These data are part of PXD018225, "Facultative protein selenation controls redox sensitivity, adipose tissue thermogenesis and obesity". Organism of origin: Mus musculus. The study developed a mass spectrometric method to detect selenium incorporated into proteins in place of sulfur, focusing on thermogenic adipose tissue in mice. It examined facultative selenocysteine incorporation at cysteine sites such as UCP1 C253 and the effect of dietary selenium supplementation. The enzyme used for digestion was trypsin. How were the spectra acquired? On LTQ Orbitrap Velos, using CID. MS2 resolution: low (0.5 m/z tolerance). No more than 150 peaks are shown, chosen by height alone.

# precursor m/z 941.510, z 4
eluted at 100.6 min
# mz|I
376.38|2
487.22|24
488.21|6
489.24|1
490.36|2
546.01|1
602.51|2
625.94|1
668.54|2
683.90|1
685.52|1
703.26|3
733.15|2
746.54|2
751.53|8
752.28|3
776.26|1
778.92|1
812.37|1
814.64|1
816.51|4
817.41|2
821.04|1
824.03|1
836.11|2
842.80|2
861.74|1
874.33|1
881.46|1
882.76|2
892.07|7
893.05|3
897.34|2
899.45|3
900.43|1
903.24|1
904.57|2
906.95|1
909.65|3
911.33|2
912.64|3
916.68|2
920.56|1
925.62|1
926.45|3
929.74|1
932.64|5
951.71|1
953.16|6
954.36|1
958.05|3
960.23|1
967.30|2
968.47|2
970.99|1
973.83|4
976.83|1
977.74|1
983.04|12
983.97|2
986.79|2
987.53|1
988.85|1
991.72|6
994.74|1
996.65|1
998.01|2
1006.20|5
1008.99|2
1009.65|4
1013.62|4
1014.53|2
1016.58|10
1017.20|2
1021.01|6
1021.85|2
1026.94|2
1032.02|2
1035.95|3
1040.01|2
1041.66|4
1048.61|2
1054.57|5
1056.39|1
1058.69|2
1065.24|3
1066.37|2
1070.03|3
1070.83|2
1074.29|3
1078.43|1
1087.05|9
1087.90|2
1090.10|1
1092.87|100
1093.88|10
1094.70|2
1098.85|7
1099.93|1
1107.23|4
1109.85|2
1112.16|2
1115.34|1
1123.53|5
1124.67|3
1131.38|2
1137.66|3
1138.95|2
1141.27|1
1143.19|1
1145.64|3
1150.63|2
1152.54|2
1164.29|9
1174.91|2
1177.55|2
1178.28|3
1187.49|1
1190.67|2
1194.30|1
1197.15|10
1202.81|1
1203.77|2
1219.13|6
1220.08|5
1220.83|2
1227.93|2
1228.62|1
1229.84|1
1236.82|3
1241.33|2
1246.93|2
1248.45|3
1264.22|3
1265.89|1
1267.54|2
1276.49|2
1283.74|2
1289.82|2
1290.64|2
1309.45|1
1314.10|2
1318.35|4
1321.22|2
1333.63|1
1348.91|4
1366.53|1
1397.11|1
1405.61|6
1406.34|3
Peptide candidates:
* [+229.1629]-VLSVC[+125.0477]SSNK[+229.1629]PAIVEAGGMQALGLHLTDPSQR at M+1 (0.65)
* [+229.1629]-VLSVC[+125.0477]SSNK[+229.1629]PAIVEAGGMQ[+0.9840]ALGLHLTDPSQR (0.20)
From protein: Catenin beta-1 (Ctnnb1, Q02248)
Location: 346-376
Measured neutral mass: 3762.011 Da (M+1 peak)
Interpreted peaks for the first candidate: 487.22 (y4), 703.26 (y6 +TD), 816.51 (y7 +L), 1123.53 (y10 +GLH), 751.53 (b9^2), 1041.66 (b15^2), 1164.29 (b18^2 +GGM), 983.04 (b24^3), 1092.87 (b27^3 +LTD), 1087.05 (b27-NH3^3 or b27-H2O^3), 488.21 (y4 isotope), 817.41 (y7 isotope), 1124.67 (y10 isotope)